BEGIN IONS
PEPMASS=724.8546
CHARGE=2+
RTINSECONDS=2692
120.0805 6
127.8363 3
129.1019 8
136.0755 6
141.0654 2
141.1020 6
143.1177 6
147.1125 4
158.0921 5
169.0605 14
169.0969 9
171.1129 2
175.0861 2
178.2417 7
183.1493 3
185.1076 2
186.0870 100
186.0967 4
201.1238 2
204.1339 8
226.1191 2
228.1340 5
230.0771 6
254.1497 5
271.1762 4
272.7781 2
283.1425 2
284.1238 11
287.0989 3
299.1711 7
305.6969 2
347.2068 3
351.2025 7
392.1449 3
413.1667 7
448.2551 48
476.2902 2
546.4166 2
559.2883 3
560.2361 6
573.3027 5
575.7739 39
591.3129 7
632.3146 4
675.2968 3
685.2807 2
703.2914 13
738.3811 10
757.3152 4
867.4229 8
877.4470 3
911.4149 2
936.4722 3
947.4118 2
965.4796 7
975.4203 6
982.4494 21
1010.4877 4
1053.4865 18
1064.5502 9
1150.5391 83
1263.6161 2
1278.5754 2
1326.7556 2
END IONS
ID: ANIPADEFE(me)PFGK [fairly high]
Modifications: methylation on E9
Molecular formula: C67H97N15O21
Explained intensity: 79%
Cleavages seen: 11 of 12
Source protein: Formate--tetrahydrofolate ligase (fhs, A0A2D3NBK1)
Location: 23-35
Residues the ladder does not order: A1-N2
Peak annotations:
120.0805  F immonium
129.1019  y1-H2O
141.1020  internal PA-CO
147.1125  y1
158.0921  a2
169.0605  b2-NH3
169.0969  internal PA
186.0870  b2
204.1339  y2
228.1340  internal NI
271.1762  a3
284.1238  internal PAD
299.1711  b3
351.2025  y3
392.1449  internal DEF
413.1667  internal PADE
448.2551  y4
560.2361  internal PADEF
573.3027  y5-H2O
575.7739  y10++
591.3129  y5
632.3146  y11++
703.2914  internal PADEFE(me)
738.3811  y6
867.4229  y7
982.4494  y8
1053.4865  y9
1150.5391  y10
1263.6161  y11

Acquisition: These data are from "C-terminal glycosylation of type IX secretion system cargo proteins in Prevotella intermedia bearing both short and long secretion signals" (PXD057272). Origin (species): Prevotella intermedia ATCC 25611 = DSM 20706. Sample details: strain: ATCC 25611; medium: brain-heart infusion and tryptic soy broth with hemin, vitamin K and cysteine; time: 24 h growth. The protein sample was treated with trypsin for digestion. Recorded with HCD fragmentation (instrument: Orbitrap Fusion Lumos).